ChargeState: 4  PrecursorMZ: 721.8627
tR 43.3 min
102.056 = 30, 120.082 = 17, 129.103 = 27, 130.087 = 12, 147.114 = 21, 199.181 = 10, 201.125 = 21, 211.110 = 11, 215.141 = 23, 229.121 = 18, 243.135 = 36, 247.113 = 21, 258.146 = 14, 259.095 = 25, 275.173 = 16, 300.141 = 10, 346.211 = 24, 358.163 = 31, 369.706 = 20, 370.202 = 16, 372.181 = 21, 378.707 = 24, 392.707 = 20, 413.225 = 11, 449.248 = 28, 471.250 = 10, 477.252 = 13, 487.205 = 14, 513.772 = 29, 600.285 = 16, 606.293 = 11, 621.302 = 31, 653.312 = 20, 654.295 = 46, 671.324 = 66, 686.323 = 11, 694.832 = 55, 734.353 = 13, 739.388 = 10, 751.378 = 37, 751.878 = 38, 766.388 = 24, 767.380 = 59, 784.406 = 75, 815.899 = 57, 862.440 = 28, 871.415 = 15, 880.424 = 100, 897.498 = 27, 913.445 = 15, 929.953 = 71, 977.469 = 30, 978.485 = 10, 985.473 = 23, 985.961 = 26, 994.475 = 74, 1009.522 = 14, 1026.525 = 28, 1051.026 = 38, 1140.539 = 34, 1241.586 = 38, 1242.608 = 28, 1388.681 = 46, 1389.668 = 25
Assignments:
147.114: y1 +K
275.173: y2 +Q
346.211: y3 +A
477.252: y4 +M
606.293: y5 +E
734.353: y6 +Q
862.440: y7 +K
977.469: y8 +D
1140.539: y9 +Y
1241.586: y10 +T
621.302: y10^2
1388.681: y11 +F
694.832: y11^2
751.378: y12^2 +I
815.899: y13^2 +E
880.424: y14^2 +E
929.953: y15^2 +V
994.475: y16^2 +E
1051.026: y17^2 +L
600.285: b5
671.324: b6 +A
784.406: b7 +I
392.707: b7^2
897.498: b8 +L
449.248: b8^2
1026.525: b9 +E
513.772: b9^2
913.445: b23^3
129.103: y1-H2O
130.087: y1-NH3
258.146: y2-NH3
686.323: y11-NH3^2
871.415: y14-H2O^2
985.473: y16-H2O^2
985.961: y16-NH3^2
653.312: b6-H2O
654.295: b6-NH3
766.388: b7-H2O
767.380: b7-NH3
1009.522: b9-NH3
201.125: int. EV-CO
211.110: int. EV-H2O
215.141: int. LE-CO
229.121: int. EV
243.135: int. LE
259.095: int. EE
300.141: int. PMA
358.163: int. EVE
372.181: int. EEI
413.225: int. PMAI
471.250: int. LEVE
487.205: int. EVEE
102.056: E immonium
120.082: F immonium
751.878: y12^2 isotope
Putative peptide: QDKPMAILEVEEIFTYDKQEMAQK (confidence 99%)
Chemical formula: C127H202N30O42S2; Error: +6.3 ppm; Protein match: sulfate adenylyltransferase (SAMN02745219_03055, A0A1M6L4S9); Neutral mass: 2883.422 Da; Peptide ends: one end was not made by the enzyme

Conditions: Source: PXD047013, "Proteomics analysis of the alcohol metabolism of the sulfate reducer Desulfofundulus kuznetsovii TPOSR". Species of origin: Desulfofundulus sp. TPOSR. Sample conditions: strain: TPOSR (DSM 110707); genome: GCF_011393055.1; material: cells; treatment: methanol (20 mM) as electron donor; time: mid-exponential phase. Protease for the digest: trypsin. Fragment spectra were generated by HCD and measured on Orbitrap Exploris 480.